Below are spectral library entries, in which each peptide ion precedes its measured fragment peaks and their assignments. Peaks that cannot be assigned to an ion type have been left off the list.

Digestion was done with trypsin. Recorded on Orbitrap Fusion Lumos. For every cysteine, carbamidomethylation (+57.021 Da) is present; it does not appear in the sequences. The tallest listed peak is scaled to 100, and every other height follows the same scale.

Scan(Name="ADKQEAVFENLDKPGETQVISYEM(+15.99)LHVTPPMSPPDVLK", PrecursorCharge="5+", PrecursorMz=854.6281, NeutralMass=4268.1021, mzs=np.array([101.0710, 110.0711, 120.0807, 129.1021, 147.1127, 260.1951, 277.1174, 284.1226, 310.1390, 359.2650, 409.2084, 443.2232, 513.2272, 571.3439, 572.2652, 612.2976, 643.3059, 650.3882, 668.3979, 724.3616, 725.3540, 742.3727, 755.4309, 872.4252, 886.4606, 889.4427, 983.5108, 1000.9864, 1018.4918, 1062.5560, 1080.5745, 1132.5245, 1181.6245, 1245.6119, 1280.6963, 1360.6292, 1417.7357, 1854.8917, 1872.8959, 1889.9222, 1969.9709, 1982.9338, 1993.0088, 2057.0083, 2072.0195, 2100.0210, 2170.0881, 2269.1355]), intensities=np.array([6, 9, 22, 21, 7, 7, 8, 9, 16, 6, 11, 11, 9, 10, 12, 8, 25, 7, 74, 6, 12, 45, 22, 8, 10, 11, 23, 6, 14, 7, 100, 13, 35, 7, 14, 10, 6, 12, 7, 6, 14, 10, 19, 23, 7, 14, 25, 7]), assignment=["Imm-Q", "Imm-H", "Imm-F", "y1-H2O", "y1", "y2", "int. FE", "int. PGE", "int. PPD", "y3", "int. PPDV", "b4", "int. PGETQ", "y5", "b5", "int. PGETQV", "b6", "y6-H2O", "y6", "b7-H2O", "b7-NH3", "b7", "y7", "b8-NH3", "y8", "b8", "y9", "b18^2", "b9", "y10-H2O", "y10", "b10", "y11", "b11", "y12", "b12", "y13", "b17-H2O", "b17", "b34-NH3^2", "y17", "b18-H2O", "y18-CH4SO", "y18", "a19", "b19", "y19", "y20"])
Confidence: very high